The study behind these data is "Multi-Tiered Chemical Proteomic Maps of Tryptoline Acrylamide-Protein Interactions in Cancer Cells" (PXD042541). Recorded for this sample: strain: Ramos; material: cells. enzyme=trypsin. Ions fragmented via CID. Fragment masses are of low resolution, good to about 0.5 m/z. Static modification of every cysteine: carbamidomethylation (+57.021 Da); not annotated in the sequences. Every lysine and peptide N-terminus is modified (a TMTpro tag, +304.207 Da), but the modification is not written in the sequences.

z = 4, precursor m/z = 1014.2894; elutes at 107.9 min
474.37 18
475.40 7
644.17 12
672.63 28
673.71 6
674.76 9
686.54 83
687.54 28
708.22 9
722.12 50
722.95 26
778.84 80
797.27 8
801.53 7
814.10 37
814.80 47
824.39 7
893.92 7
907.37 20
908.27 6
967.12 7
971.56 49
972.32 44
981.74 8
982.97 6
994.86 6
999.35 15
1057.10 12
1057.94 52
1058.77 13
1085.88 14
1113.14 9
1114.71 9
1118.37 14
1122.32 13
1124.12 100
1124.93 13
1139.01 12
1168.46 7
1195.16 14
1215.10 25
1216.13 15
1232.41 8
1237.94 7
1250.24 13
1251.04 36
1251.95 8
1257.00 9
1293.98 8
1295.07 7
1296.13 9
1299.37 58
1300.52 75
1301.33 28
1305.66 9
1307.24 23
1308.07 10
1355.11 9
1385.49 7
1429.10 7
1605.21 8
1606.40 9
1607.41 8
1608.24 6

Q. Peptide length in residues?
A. Its length is 27 residues.

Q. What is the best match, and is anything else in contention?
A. KEEYQGVIAWQGDYGEFVIKDPDEVAR
Est. probability: 0.99

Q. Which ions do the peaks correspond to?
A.
474.37  y4
801.53  y7
797.27  y11++
971.56  y14++
1057.94  y16++
1215.10  y18++
1250.24  y19++
644.17  b5++
672.63  b6++
722.12  b7++
778.84  b8++
814.10  b9++
907.37  b10++
1057.10  b13++
1139.01  b14++
1305.66  b17++
1355.11  b18++
1296.13  b17-H2O++
686.54  y6 or y15+++
475.40  y4 isotope